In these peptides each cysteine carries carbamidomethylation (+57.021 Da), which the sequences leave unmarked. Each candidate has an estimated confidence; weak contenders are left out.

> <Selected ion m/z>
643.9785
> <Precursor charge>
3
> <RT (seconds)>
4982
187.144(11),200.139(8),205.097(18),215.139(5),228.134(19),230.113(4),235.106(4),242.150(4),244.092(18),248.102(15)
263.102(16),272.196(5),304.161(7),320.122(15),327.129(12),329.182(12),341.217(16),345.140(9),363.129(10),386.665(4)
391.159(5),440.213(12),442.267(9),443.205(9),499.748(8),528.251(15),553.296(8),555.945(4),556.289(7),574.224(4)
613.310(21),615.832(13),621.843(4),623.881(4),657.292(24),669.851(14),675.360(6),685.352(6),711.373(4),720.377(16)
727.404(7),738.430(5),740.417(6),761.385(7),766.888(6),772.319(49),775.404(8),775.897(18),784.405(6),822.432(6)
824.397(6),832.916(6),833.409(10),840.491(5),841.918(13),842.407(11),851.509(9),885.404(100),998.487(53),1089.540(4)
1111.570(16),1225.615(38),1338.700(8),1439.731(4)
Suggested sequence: [Carbamyl]-GFDQTINLILDESHER 0.99
Mods: carbamylation on the N-terminus; Formula: C82H128N24O30; Theoretical neutral mass: 1928.9228 Da; Intensity explained: 79%; Backbone bonds with an ion: 12 of 15; From protein: U6 snRNA-associated Sm-like protein LSm8 (LSM8, O95777); Residues: 29-44; Observed mass: 1928.914 Da; Order not shown by the fragments: G1-F2, S13-H14, E15-R16
Assignments: 187.144 int(TI-28) | 200.139 int(IN-28) | 215.139 int(TI) | 228.134 int(IN) | 230.113 int(QT) | 235.106 int(FD-28) | 244.092 int(DQ) | 248.102 b2 | 263.102 int(FD) | 304.161 y2 | 327.129 int(DQT-18) | 329.182 int(TIN) | 341.217 int(INL) | 345.140 int(DQT) | 363.129 b3 | 386.665 y6^2 | 391.159 int(FDQ) | 442.267 int(TINL) | 443.205 y7^2 | 499.748 y8^2 | 528.251 y4 | 556.289 y9^2 | 574.224 b5-18 | 613.310 y10^2 | 657.292 y5 | 669.851 y11^2 | 711.373 y12-18^2 | 720.377 y12^2 | 772.319 y6 | 775.404 y13-18^2 | 775.897 y13-17^2 | 784.405 y13^2 | 832.916 y14-18^2 | 833.409 y14-17^2 | 841.918 y14^2 | 885.404 y7 | 998.487 y8 | 1111.570 y9 | 1225.615 y10 | 1338.700 y11

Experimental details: The sample comes from Homo sapiens. Conditions of this sample: strain: BT-474; material: cultured breast cancer cells; extract: full proteome, hydrophilic strong anion exchange fractionation; fraction: 19. Digestion: trypsin. Fragmentation was done with HCD.